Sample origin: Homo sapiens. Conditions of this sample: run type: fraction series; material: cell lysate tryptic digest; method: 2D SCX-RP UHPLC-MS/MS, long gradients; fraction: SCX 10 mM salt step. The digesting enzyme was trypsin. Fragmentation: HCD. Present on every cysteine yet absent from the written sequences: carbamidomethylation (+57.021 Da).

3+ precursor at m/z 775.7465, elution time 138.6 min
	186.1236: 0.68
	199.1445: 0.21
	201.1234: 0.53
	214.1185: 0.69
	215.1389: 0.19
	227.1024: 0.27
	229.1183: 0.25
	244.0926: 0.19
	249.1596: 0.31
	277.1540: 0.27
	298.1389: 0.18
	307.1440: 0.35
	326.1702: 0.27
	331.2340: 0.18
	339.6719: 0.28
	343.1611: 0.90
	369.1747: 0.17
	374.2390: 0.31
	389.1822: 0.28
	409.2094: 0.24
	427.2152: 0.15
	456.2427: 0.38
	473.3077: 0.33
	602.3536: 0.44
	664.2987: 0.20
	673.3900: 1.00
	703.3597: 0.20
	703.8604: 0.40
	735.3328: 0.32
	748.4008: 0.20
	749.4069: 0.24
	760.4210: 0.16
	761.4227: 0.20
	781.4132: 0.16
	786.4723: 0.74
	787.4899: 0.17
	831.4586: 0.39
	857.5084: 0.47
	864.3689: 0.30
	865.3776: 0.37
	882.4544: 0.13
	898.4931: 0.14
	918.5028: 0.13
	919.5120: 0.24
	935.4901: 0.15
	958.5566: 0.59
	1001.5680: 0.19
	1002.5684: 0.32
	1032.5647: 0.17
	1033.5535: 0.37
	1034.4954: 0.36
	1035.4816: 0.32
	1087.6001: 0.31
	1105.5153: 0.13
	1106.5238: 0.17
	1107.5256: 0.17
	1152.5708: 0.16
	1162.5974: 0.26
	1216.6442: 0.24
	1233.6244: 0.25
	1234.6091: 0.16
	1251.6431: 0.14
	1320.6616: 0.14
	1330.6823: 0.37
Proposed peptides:
- NVQ[Deamidated]LPEVTINEETALAEVNLK (95%)
PTMs: deamidation on Q3
Elemental formula: C101H169N25O37
From protein: Exosome complex component RRP43 (EXOSC8, Q96B26)
Residues: 162-182
Species: Homo sapiens
Residues the ladder does not order: N1-V2, P5-V7, N19-K21
Ions assigned: 186.12 [a2]; 201.12 [int VT]; 214.12 [b2]; 215.14 [int TI]; 227.10 [int PE]; 229.12 [int VQ[Deamidated]]; 244.09 [int NE]; 326.17 [int PEV]; 343.16 [b3]; 374.24 [y3]; 427.22 [int PEVT]; 456.24 [b4]; 473.31 [y4]; 602.35 [y5]; 673.39 [y6]; 781.41 [b7]; 786.47 [y7]; 857.51 [y8]; 882.45 [b8]; 935.49 [y17^2]; 958.56 [y9]; 1087.60 [y10]; 1216.64 [y11]; 1330.68 [y12]